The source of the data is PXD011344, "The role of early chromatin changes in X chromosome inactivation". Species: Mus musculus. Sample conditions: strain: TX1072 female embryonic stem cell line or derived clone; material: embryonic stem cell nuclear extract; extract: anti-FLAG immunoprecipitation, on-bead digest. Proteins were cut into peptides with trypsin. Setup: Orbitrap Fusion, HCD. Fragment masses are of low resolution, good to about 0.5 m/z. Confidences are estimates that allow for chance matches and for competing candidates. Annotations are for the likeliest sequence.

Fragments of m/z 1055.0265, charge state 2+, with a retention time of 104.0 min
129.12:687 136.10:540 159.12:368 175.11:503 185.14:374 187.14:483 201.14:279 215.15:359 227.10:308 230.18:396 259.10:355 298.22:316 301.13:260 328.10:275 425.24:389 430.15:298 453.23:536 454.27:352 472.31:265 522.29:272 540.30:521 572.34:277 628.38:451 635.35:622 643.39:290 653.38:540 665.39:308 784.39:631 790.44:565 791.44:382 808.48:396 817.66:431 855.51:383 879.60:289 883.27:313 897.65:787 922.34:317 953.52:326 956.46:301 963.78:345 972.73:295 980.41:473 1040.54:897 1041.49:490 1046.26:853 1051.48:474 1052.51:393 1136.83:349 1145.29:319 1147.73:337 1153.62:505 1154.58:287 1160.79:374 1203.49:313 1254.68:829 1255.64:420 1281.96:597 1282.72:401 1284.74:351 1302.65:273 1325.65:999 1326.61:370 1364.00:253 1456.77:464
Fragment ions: [(665.39, "y5"), (953.52, "y8"), (1040.54, "y9"), (1153.62, "y10"), (1254.68, "y11"), (1325.65, "y12"), (1456.77, "y13"), (897.65, "y16^2"), (453.23, "b4"), (540.30, "b5"), (653.38, "b6"), (784.39, "b7"), (855.51, "b8"), (956.46, "b9"), (522.29, "b5-18"), (635.35, "b6-18"), (425.24, "a4"), (1302.65, "a13"), (175.11, "y1 or a2"), (1046.26, "p-18^2"), (1041.49, "y9 M+1"), (1154.58, "y10 M+1"), (1255.64, "y11 M+1"), (1326.61, "y12 M+1")]
Best match: DSLHSLMATLSSSNPFFVR - confident, 99%
Mods: none
Elemental formula: C93H145N25O29S
Calculated monoisotopic mass: 2108.0361 Da
Taxon: Mus musculus
Order not fixed by the main ion series: D1-L3, S12-N14, P15-R19